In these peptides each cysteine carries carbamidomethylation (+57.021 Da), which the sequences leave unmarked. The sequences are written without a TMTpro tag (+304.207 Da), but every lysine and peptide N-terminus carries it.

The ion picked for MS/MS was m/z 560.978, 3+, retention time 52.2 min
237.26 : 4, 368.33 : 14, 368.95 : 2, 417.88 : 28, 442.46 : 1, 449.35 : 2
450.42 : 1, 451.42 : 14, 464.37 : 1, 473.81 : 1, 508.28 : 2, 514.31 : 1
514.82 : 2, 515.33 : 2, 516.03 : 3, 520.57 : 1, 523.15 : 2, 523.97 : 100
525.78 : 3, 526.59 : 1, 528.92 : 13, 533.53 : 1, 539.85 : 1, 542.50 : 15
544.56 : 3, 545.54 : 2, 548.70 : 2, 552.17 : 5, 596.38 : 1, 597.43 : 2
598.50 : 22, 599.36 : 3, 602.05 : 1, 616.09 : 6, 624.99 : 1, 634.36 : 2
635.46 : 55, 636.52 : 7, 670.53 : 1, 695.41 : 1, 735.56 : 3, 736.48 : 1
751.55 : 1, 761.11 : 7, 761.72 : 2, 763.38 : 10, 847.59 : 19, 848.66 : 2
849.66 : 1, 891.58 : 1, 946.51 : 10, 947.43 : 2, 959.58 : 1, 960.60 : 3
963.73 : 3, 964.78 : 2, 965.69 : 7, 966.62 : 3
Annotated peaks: y3²⁺ (368.33) | y4²⁺ (417.88) | y1 (451.42) | y6²⁺ (523.97) | b7²⁺ (542.50) | y2 (598.50) | y2 M+1 (599.36) | b8²⁺ (616.09) | b3 (635.46) | y3 (735.56) | y3 M+1 (736.48) | b5 (847.59) | b5 M+1 (848.66) | b6 (946.51) | b6 M+1 (947.43)
Sequences that fit:
1. SQDPDVHFK, probability 99%
Modified residues: only the fixed ones
Formula: C63[13C]14H119N15[15N]4O22
Explained intensity: 72%
Neutral mass: 1679.912 Da
Specificity: one end was not made by the enzyme
Residues whose order the peaks leave open: S1-D3, P4-D5

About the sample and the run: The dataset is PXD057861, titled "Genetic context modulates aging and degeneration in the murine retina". Sample origin: Mus musculus. Sample details: material: retina; mixed conditions: nine mouse strains at 4, 12 and 18 months, both sexes, plus pooled carrier channel. Cleaved with trypsin. Instrument: Orbitrap Eclipse, CID. Fragment tolerance: 0.5 m/z.